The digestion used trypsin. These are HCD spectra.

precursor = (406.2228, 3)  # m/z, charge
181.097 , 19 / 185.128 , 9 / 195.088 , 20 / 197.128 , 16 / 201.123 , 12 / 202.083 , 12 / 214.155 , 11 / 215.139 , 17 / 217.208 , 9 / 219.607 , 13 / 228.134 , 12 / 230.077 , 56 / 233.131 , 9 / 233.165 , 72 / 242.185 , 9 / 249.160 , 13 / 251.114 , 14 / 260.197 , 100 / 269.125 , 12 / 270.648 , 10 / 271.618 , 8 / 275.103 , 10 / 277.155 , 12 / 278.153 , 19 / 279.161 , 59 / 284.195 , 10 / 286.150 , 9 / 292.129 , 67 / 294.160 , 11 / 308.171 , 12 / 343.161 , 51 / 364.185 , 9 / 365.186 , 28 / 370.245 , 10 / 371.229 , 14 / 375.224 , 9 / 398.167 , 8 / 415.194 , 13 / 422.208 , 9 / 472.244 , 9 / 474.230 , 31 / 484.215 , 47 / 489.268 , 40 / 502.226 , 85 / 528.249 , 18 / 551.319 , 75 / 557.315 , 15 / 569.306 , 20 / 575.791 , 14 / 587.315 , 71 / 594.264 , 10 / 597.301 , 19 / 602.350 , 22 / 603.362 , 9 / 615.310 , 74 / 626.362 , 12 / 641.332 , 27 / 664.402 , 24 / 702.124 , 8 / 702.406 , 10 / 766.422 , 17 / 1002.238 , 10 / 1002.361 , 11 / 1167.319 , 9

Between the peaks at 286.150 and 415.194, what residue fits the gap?
A difference of 129.044 is observed; it matches glutamate (E), residue mass 129.043.

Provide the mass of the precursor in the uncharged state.
That works out to 1215.647 Da: (m/z − 1.00728) × 3.

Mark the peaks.
242.185: y2-H2O
260.197: y2
269.125: b2-NH3
286.150: b2
343.161: internal-LND
375.224: y3
398.167: b3-NH3
415.194: b3
472.244: y4-NH3
474.230: a4
484.215: b4-H2O
489.268: y4
502.226: b4
587.315: a5
597.301: b5-H2O
602.350: y5
615.310: b5

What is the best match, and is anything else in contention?
1. ERESLLNDIK, probability 0.99

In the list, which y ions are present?
y2, y3, y4 and y5.